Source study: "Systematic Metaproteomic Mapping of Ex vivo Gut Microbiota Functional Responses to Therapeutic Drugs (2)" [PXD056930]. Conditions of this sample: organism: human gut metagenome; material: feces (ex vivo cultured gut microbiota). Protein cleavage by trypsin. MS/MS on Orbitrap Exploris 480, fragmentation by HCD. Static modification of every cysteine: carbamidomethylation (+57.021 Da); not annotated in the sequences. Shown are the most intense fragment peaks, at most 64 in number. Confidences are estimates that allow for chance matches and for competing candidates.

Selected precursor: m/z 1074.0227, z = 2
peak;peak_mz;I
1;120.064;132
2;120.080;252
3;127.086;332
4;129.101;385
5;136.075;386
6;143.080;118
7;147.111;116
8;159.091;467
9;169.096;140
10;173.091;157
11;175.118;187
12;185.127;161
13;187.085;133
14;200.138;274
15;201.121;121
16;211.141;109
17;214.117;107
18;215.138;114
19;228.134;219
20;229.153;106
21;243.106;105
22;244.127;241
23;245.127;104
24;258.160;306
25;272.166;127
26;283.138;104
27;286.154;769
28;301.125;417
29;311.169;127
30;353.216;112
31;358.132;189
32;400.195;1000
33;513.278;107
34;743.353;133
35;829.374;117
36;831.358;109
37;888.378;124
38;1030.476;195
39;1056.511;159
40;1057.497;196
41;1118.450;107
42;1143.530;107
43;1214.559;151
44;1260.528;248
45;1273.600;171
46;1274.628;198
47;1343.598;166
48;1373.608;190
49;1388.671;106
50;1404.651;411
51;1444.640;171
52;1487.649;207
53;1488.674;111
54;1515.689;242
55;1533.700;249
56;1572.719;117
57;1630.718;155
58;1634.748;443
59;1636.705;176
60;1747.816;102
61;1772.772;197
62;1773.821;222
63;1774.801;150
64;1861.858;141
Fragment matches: y1 at 120.064, imm W at 159.091, y2-H2O at 173.091, y3-H2O at 244.127, a2 at 258.160, b2 at 286.154, b3 at 400.195, b4 at 513.278, y14 at 1404.651, b13 at 1515.689, y15 at 1533.700, b14 at 1630.718, y16 at 1634.748, y17 at 1747.816, b16 at 1772.772, y18 at 1861.858
Putative IDs:
1) VWNITEGSDDERIDAAIAAT (prob. 0.90)
Modified residues: none
Precursor error: +6.1 ppm
Intensity explained: 39%
Cleavages seen: 9 of 19